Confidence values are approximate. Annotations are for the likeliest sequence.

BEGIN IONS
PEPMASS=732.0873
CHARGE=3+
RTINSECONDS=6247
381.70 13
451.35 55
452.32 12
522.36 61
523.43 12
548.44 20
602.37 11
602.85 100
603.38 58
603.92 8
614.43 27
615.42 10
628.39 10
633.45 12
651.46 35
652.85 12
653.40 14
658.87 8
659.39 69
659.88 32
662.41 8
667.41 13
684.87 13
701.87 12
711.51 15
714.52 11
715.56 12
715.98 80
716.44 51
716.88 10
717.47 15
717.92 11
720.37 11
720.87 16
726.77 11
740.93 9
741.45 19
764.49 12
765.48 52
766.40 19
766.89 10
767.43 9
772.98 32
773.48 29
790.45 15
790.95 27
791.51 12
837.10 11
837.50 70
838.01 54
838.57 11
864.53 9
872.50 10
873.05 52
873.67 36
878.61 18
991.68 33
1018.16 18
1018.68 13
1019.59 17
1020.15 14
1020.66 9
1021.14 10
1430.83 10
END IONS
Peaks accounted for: [(451.35, "y_1"), (651.46, "y_3"), (764.49, "y_4"), (873.67, "y_11++"), (711.51, "b_4"), (602.85, "b_7++"), (659.39, "b_8++"), (1430.83, "b_9"), (715.98, "b_9++"), (872.50, "b_12++"), (633.45, "y_3-H2O"), (452.32, "y_1 isotope")]
Interpretation: [+304.2071]-GSYVFWC[+57.0215]LLLISK[+304.2071]
How sure: 80%
Competing matches: none close

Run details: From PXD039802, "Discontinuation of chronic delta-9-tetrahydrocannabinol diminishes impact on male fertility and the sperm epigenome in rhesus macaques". Taxonomy: Macaca mulatta. The sample: run type: fraction series; material: seminal fluid; mixed conditions: pre-THC, moderate THC, heavy THC and post-discontinuation samples plus pooled reference. The protease here was trypsin. Instrument | Orbitrap Fusion. The fragment scans are low resolution (about ±0.5 m/z).